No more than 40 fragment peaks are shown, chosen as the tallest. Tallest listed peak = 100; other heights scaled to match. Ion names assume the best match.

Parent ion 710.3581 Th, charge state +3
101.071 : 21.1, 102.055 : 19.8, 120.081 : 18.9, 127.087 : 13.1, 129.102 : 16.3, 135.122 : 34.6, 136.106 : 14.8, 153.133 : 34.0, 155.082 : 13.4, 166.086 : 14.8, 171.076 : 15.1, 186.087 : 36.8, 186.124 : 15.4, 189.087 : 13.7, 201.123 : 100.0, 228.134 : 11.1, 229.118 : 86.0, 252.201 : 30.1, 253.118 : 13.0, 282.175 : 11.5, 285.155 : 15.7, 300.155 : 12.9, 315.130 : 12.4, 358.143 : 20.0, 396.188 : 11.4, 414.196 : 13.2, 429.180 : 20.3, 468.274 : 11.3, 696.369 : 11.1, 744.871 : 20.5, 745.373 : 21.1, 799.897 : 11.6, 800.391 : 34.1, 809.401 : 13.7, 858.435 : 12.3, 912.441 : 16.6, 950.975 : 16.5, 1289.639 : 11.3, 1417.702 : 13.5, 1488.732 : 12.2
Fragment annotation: a2+ (201.123), b2+ (229.118), int(AN) (186.087), y1-H2O+ (135.122), y15-NH3++ (800.391), y1+ (153.133), y2+ (252.201), imm(Q) (101.071), y14++ M+1 (745.373), y14++ (744.871), imm(E) (102.055), y7+ (912.441), y18++ (950.975), int(ANV) (285.155), y1-NH3+ (136.106), y13+ (1417.702), b4+ (414.196), b3+ (300.155), int(EAN) (315.130), y16++ (858.435), y14+ (1488.732), y15-H2O++ (799.897), b4-H2O+ (396.188), y11+ (1289.639), y4+ (468.274), int(VQ) (228.134)
Best candidate: VEANVQAGAGEGK[Label:13C(6)]WEESEVK[Label:13C(6)]
Estimated probability: 0.99
Elemental formula: C78[13C]12H141N25O34
Calculated mass: 2128.0475 Da
Mass error: +2.3 ppm
Cleavages seen: 10 of 19
Species: Mus musculus
Observed mass: 2128.052 Da
Order not fixed by the main ion series: V1-E2, V5-Q6, G8-A9, G10-K13, W14-E16, S17-E18

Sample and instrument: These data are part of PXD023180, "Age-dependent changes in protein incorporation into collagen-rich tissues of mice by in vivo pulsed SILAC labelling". The sample was taken from Mus musculus. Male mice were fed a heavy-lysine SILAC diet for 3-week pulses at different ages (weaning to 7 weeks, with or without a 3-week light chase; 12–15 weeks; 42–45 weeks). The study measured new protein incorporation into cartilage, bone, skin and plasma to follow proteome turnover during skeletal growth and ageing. Experimental condition: treatment: pulsed SILAC heavy lysine diet. Proteins were subjected to digestion with trypsin. Peptide fragmentation: HCD.